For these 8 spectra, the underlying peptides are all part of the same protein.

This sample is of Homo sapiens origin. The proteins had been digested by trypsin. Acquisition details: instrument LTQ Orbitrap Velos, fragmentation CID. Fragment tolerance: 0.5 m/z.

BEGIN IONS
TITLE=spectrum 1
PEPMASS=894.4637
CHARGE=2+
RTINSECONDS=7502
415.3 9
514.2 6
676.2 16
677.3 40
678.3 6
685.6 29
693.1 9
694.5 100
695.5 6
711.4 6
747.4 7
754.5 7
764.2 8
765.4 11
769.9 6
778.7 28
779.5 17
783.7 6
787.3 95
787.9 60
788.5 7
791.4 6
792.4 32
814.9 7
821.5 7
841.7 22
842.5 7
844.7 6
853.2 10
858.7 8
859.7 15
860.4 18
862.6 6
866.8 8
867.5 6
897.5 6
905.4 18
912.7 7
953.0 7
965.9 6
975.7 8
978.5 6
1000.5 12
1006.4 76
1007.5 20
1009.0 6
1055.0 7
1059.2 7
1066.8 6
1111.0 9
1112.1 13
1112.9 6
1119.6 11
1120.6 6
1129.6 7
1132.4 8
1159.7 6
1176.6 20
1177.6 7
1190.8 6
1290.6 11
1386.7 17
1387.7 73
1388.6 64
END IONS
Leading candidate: ITWPNGLTLDYVTER[+10.0083]
Estimated probability: 0.99
Assignments:
* 415.3 = y3
* 514.2 = y4
* 677.3 = y5
* 792.4 = y6
* 905.4 = y7
* 1006.4 = y8
* 1119.6 = y9
* 1176.6 = y10
* 1290.6 = y11
* 1387.7 = y12
* 694.5 = y12²⁺
* 787.3 = y13²⁺
* 765.4 = b7-NH3
* 978.5 = b9-H2O
* 754.5 = a7
* 678.3 = y5 isotope
* 1007.5 = y8 isotope
* 1120.6 = y9 isotope
* 1177.6 = y10 isotope
* 1388.6 = y12 isotope

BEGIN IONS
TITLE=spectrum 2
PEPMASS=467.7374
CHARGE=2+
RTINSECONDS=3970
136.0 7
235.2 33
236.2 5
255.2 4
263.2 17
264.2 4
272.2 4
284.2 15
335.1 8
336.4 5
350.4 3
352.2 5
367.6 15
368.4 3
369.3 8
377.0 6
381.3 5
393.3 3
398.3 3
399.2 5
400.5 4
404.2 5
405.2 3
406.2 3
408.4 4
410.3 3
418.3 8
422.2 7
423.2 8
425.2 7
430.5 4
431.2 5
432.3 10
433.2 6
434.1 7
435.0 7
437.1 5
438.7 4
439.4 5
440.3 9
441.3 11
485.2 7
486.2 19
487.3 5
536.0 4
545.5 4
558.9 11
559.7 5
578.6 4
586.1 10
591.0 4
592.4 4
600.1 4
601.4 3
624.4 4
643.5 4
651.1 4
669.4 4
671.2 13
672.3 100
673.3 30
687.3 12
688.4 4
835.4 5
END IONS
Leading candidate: VYWSDVR[+10.0083]
Estimated probability: 0.99
Assignments:
* 284.2 = y2
* 399.2 = y3
* 486.2 = y4
* 672.3 = y5
* 835.4 = y6
* 263.2 = b2
* 651.1 = b5
* 431.2 = b3-H2O
* 235.2 = a2
* 136.0 = imm Y
* 487.3 = y4 isotope
* 673.3 = y5 isotope

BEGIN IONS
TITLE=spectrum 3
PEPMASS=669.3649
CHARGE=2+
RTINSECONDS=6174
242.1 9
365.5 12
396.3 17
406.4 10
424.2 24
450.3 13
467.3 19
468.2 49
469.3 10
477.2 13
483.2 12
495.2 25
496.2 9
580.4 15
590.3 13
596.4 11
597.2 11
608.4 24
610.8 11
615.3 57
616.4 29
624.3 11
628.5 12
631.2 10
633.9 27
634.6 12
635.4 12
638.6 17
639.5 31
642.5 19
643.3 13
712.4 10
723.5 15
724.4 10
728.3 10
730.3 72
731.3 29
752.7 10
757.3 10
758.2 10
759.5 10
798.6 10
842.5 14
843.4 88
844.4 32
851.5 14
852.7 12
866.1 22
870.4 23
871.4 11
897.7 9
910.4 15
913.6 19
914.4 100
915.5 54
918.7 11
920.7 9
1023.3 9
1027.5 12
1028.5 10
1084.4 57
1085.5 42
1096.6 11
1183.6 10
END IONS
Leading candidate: GPVGLAIDFPESK[+8.0142]
Estimated probability: 0.99
Assignments:
* 242.1 = y2
* 468.2 = y4
* 615.3 = y5
* 730.3 = y6
* 843.4 = y7
* 914.4 = y8
* 1027.5 = y9
* 1084.4 = y10
* 424.2 = b5
* 495.2 = b6
* 608.4 = b7
* 723.5 = b8
* 870.4 = b9
* 1096.6 = b11
* 477.2 = b6-H2O
* 590.3 = b7-H2O
* 396.3 = a5
* 580.4 = a7
* 842.5 = a9
* 1183.6 = y11 or b12
* 469.3 = y4 isotope
* 496.2 = b6 isotope
* 616.4 = y5 isotope
* 731.3 = y6 isotope
* 844.4 = y7 isotope
* 871.4 = b9 isotope
* 915.5 = y8 isotope
* 1028.5 = y9 isotope
* 1085.5 = y10 isotope

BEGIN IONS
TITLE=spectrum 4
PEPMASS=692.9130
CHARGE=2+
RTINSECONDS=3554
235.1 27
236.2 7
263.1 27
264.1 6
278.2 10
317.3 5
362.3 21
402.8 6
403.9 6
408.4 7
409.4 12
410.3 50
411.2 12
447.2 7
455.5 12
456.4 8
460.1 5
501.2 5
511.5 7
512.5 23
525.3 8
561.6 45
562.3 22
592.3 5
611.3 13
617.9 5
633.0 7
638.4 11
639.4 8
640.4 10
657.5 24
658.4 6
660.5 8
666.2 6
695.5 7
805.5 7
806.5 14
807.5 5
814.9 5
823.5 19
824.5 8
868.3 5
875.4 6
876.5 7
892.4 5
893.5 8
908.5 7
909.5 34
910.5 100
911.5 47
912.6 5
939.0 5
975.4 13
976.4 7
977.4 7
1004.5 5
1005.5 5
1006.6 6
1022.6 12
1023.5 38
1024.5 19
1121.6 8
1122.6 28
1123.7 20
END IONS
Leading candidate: YVVISQGLDK[+4.0251]PR[+6.0201]
Estimated probability: 0.99
Assignments:
* 278.2 = y2
* 410.3 = y3
* 525.3 = y4
* 638.4 = y5
* 695.5 = y6
* 823.5 = y7
* 910.5 = y8
* 1023.5 = y9
* 512.5 = y9²⁺
* 1122.6 = y10
* 561.6 = y10²⁺
* 611.3 = y11²⁺
* 263.1 = b2
* 362.3 = b3
* 562.3 = b5
* 975.4 = b9
* 805.5 = y7-H2O
* 806.5 = y7-NH3
* 892.4 = y8-H2O
* 893.5 = y8-NH3
* 1005.5 = y9-H2O
* 1006.6 = y9-NH3
* 235.1 = a2
* 411.2 = y3 isotope
* 807.5 = y7-NH3 isotope
* 824.5 = y7 isotope
* 911.5 = y8 isotope
* 976.4 = b9 isotope
* 1024.5 = y9 isotope
* 1123.7 = y10 isotope

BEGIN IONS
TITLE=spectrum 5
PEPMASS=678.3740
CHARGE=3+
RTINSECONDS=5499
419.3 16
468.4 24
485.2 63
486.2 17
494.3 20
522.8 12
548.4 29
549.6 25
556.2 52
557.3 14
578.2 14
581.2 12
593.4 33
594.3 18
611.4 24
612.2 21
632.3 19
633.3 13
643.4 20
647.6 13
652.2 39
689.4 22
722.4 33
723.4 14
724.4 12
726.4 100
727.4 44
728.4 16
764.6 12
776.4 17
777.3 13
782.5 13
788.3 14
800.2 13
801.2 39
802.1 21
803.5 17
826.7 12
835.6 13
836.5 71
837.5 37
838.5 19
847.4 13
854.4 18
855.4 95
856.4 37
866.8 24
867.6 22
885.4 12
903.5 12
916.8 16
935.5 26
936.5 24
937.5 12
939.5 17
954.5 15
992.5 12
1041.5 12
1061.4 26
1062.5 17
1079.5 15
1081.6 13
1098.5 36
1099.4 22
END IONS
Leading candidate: R[+10.0083]ITIVENVGSVEGLAYHR[+10.0083]
Estimated probability: 0.99
Assignments:
* 485.2 = y3
* 556.2 = y4
* 726.4 = y6
* 855.4 = y7
* 954.5 = y8
* 1041.5 = y9
* 1098.5 = y10
* 494.3 = b4
* 593.4 = b5
* 722.4 = b6
* 836.5 = b7
* 935.5 = b8
* 468.4 = b8²⁺
* 1079.5 = b10
* 486.2 = y3 isotope
* 557.3 = y4 isotope
* 723.4 = b6 isotope
* 727.4 = y6 isotope
* 837.5 = b7 isotope
* 1099.4 = y10 isotope

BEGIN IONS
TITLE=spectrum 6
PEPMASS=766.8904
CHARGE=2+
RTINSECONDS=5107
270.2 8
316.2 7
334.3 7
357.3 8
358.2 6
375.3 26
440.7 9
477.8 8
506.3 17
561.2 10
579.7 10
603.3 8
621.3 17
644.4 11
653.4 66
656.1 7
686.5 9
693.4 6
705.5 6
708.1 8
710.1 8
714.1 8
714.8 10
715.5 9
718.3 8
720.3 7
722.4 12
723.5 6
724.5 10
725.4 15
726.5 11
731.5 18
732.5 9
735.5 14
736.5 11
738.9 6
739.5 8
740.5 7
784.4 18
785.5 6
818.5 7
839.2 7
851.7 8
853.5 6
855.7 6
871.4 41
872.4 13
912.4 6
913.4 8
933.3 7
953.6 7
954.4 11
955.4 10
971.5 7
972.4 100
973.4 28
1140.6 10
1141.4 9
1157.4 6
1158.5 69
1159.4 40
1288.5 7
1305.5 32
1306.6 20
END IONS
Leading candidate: NLFWTSYDTNK[+8.0142]K[+8.0142]
Estimated probability: 0.99
Assignments:
* 506.3 = y4
* 621.3 = y5
* 784.4 = y6
* 871.4 = y7
* 972.4 = y8
* 1158.5 = y9
* 579.7 = y9²⁺
* 1305.5 = y10
* 653.4 = y10²⁺
* 375.3 = b3
* 561.2 = b4
* 912.4 = b7
* 603.3 = y5-H2O
* 853.5 = y7-H2O
* 954.4 = y8-H2O
* 477.8 = y8-H2O²⁺
* 1140.6 = y9-H2O
* 1288.5 = y10-NH3
* 357.3 = b3-H2O
* 644.4 = b5-H2O or y10-H2O²⁺
* 785.5 = y6 isotope
* 872.4 = y7 isotope
* 973.4 = y8 isotope
* 1159.4 = y9 isotope
* 1306.6 = y10 isotope

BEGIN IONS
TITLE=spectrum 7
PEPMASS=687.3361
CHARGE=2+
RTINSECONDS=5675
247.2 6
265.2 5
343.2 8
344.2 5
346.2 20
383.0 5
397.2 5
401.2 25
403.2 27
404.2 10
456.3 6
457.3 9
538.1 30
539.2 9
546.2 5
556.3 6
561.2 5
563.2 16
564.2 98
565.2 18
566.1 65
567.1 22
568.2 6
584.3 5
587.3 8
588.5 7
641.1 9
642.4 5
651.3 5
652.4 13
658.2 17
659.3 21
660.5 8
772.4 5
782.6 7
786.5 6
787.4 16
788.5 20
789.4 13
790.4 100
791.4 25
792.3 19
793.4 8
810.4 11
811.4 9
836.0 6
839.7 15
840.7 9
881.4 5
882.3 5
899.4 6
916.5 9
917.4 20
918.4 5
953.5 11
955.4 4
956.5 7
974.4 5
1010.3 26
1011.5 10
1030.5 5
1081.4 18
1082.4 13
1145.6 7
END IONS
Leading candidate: EYAGYLLYSER[+10.0083]
Estimated probability: 0.99
Assignments:
* 401.2 = y3
* 564.2 = y4
* 790.4 = y6
* 953.5 = y7
* 1010.3 = y8
* 1081.4 = y9
* 584.3 = b5
* 810.4 = b7
* 383.0 = y3-H2O
* 546.2 = y4-H2O
* 659.3 = y5-H2O
* 772.4 = y6-H2O
* 346.2 = b3-H2O
* 403.2 = b4-H2O
* 566.1 = b5-H2O
* 955.4 = b8-H2O
* 265.2 = a2
* 556.3 = a5
* 404.2 = b4-H2O isotope
* 565.2 = y4 isotope
* 567.1 = b5-H2O isotope
* 791.4 = y6 isotope
* 1082.4 = y9 isotope

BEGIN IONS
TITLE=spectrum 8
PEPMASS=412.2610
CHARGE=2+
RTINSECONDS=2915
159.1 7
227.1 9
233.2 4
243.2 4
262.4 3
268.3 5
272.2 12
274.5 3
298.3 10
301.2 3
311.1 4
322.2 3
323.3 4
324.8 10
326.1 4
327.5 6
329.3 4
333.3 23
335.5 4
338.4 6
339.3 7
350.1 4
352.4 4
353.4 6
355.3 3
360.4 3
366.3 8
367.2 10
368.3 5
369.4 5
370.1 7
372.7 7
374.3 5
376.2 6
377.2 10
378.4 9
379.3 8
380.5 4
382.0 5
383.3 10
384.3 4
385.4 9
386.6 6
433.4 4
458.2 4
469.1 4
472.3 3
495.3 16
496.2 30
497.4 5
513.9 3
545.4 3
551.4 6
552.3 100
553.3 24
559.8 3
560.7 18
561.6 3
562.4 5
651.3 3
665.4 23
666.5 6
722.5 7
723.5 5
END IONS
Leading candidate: TGIGVQLK[+8.0142]
Estimated probability: 0.99
Assignments:
* 268.3 = y2
* 495.3 = y4
* 552.3 = y5
* 665.4 = y6
* 333.3 = y6²⁺
* 722.5 = y7
* 159.1 = b2
* 272.2 = b3
* 311.1 = b4-H2O
* 651.3 = b7-H2O
* 553.3 = y5 isotope
* 666.5 = y6 isotope

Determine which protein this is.
Prolow-density lipoprotein receptor-related protein 1 (LRP1, Q07954).